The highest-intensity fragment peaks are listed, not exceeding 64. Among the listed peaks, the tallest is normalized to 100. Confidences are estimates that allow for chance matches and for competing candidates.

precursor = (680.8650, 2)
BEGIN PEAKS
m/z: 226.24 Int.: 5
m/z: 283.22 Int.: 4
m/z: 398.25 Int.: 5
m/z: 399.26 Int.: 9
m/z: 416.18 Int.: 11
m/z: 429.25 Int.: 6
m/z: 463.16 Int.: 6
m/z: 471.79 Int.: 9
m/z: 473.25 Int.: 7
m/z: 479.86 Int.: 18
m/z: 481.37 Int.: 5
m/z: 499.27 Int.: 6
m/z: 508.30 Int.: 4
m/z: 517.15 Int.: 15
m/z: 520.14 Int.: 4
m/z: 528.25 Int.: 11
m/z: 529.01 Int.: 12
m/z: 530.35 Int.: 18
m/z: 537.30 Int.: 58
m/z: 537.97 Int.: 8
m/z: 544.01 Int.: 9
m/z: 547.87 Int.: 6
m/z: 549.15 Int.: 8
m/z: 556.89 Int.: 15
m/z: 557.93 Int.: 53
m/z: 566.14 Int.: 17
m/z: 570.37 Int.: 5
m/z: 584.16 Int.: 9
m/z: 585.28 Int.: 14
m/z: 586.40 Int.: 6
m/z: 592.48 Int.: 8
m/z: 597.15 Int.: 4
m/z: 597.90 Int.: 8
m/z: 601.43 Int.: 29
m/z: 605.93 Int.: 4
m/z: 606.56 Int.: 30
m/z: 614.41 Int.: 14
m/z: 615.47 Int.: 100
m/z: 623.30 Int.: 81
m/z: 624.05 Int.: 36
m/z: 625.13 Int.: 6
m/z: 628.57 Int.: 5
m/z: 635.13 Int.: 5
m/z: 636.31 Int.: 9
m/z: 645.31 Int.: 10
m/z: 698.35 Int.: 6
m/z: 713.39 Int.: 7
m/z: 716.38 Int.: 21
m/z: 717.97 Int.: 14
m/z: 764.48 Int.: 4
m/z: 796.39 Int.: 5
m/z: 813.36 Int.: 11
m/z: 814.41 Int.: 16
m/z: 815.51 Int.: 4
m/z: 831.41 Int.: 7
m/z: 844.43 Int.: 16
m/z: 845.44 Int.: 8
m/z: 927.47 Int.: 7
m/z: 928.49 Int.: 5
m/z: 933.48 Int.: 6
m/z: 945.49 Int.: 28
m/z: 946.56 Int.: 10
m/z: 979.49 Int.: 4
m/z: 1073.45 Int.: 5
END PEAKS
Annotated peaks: y5 (473.25), y6 +G (530.35), y7 +W (716.38), y8 +K (844.43), y9 +T (945.49), y12^2 +GDK (623.30), b5 (517.15), b6 +K (645.31), b7 +W (831.41), b10 +GGK (1073.45), b12^2 +GV (615.47), y7-H2O (698.35), y12-H2O^2 (614.41), b5-H2O (499.27), b7-H2O (813.36), b7-NH3 (814.41), y4-NH3 or b4-NH3 (399.26), b4 or y4 (416.18), y10-H2O^2 or b10-H2O^2 (528.25), y10^2 or b10^2 (537.30), b7-NH3+i (815.51), y8+i (845.44), y9+i (946.56)
Top candidate: DGDKTKWGGKGVL
ID confidence: 0.99
Not ruled out: nothing close
Chemical formula: C60H97N17O19
Mass error: +0.6 ppm
Intensity explained: 53%
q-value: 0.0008
Protein: Enolase 1-1 (eno101, P40370)
Species: Schizosaccharomyces pombe
Neutral mass: 1359.715 Da
Specificity: one end was not made by the enzyme

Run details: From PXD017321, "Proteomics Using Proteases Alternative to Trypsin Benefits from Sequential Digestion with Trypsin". Species: Schizosaccharomyces pombe OY26. Sample details: strain: oy26; material: whole cell lysate; extract: in-gel digest with AspN. Digest: Asp-N. Precursors were fragmented using CID; instrument: LTQ Orbitrap Elite. Expect fragment mass errors of up to 0.5 m/z.